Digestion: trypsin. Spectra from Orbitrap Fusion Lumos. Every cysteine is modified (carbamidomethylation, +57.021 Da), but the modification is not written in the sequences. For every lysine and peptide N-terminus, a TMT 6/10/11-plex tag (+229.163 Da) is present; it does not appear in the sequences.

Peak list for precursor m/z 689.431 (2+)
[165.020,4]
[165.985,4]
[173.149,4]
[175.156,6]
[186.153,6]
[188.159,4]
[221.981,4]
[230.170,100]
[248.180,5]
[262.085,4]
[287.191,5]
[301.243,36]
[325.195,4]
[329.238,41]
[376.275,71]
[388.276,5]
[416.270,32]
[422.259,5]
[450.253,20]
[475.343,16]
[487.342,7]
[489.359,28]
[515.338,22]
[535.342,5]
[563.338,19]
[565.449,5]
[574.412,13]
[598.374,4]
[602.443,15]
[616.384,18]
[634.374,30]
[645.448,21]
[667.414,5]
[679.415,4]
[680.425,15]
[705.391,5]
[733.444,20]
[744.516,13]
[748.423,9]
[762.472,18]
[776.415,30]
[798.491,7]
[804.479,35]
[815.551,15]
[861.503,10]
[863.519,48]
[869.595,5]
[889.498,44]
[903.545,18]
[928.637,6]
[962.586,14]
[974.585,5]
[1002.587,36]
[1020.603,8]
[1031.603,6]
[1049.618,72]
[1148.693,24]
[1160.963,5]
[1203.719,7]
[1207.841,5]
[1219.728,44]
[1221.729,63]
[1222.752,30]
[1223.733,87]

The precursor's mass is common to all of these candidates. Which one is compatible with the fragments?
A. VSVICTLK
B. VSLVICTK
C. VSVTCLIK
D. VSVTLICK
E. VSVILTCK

The answer is C. Matching the b and y ions to the spectrum gives 10 for A, 6 for B, 14 for C, 10 for D and 8 for E.

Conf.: 99%
Matched peaks:
- 376.28: y1+
- 489.36: y2+
- 602.44: y3+
- 762.47: y4+
- 863.52: y5+
- 962.59: y6+
- 1049.62: y7+
- 329.24: b1+
- 416.27: b2+
- 515.34: b3+
- 616.38: b4+
- 776.42: b5+
- 889.50: b6+
- 1002.59: b7+
- 1031.60: y7-H2O+
- 598.37: b4-H2O+
- 301.24: a1+
- 388.28: a2+
- 487.34: a3+
- 748.42: a5+
- 861.50: a6+
- 974.59: a7+
- 680.43: p-H2O++
- 262.09: int(TC)
- 230.17: intact tag
Apparently also in the isolation window: GYLAVAVVK [z=2] - b2+ 450.25, y2+ 475.34, b3+ 563.34, y3+ 574.41, b4+ 634.37, y4+ 645.45, b5+ 733.44, y5+ 744.52, b6+ 804.48, y6+ 815.55, b7+ 903.55, y7+ 928.64